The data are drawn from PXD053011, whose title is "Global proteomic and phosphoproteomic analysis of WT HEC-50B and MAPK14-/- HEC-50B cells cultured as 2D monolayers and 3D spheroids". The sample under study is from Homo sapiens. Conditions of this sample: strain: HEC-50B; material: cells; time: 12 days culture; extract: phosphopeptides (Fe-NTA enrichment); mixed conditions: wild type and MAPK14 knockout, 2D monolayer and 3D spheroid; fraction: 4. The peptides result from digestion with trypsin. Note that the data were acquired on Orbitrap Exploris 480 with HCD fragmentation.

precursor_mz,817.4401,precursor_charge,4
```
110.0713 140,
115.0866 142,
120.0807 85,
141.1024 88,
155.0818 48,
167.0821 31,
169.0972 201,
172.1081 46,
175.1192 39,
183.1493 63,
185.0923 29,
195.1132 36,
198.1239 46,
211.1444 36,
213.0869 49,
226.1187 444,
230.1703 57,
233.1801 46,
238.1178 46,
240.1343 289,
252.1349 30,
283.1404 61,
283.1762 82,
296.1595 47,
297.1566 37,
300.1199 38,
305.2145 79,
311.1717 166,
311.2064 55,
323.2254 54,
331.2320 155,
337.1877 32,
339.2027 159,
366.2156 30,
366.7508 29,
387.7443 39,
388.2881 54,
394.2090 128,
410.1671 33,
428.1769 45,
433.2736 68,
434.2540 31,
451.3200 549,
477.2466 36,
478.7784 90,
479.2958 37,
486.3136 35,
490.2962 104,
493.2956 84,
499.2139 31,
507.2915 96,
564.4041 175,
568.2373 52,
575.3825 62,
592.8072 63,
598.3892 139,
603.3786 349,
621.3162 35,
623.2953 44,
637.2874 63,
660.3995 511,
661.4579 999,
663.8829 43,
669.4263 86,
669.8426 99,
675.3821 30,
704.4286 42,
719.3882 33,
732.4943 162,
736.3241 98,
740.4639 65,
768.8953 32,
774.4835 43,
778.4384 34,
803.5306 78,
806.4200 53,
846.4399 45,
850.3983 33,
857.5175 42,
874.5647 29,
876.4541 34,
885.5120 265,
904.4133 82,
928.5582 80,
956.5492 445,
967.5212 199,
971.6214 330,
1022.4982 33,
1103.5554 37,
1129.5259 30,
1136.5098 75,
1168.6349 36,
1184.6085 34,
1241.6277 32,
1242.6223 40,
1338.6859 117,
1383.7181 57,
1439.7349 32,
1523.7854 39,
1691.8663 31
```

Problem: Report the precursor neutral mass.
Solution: 3265.731 Da, found by subtracting 1.00728 from the m/z and multiplying the difference by 4.

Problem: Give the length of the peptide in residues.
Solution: 28 residues long.

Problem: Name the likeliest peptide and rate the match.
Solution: (+304.21)-GAGLGPQAPDSQAS(+79.97)PAPAPQIPAAAPLK(+304.21), probability 95%

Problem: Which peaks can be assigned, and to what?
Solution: 661.4579 y3, 451.3200 y1, 660.3995 b5, 956.5492 b8, 226.1187 internal-PQ, 603.3786 b4, 971.6214 y7, 240.1343 internal-APA, 885.5120 b7, 169.0972 internal-AP, 564.4041 y2, 311.1717 internal-PAAA, 732.4943 y4, 339.2027 internal-PQI, 331.2320 y3²⁺, 394.2090 internal-PQAP, 490.2962 b3, 507.2915 internal-PAPQI, 141.1024 internal-AP-CO, 928.5582 a8, 305.2145 whole tag, 803.5306 y5, 433.2736 b2, 183.1493 internal-IP-CO, 575.3825 a4, 283.1404 internal-GPQ, 1383.7181 b12, 213.0869 internal-PD, 155.0818 internal-GP, 198.1239 internal-PQ-CO, 428.1769 internal-PDSQ, 857.5175 a7, 1523.7854 b14-H3PO4, 300.1199 internal-PDS, 297.1566 internal-PQA, 211.1444 internal-IP, 1168.6349 b10, 486.3136 y7²⁺, 337.1877 internal-PAPA, 1691.8663 b16-H3PO4, 499.2139 internal-PDSQA, 185.0923 internal-PD-CO, 366.7508 y4²⁺, 874.5647 y6

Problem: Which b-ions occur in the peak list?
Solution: b2, b3, b4, b5, b7, b8, b10 and b12.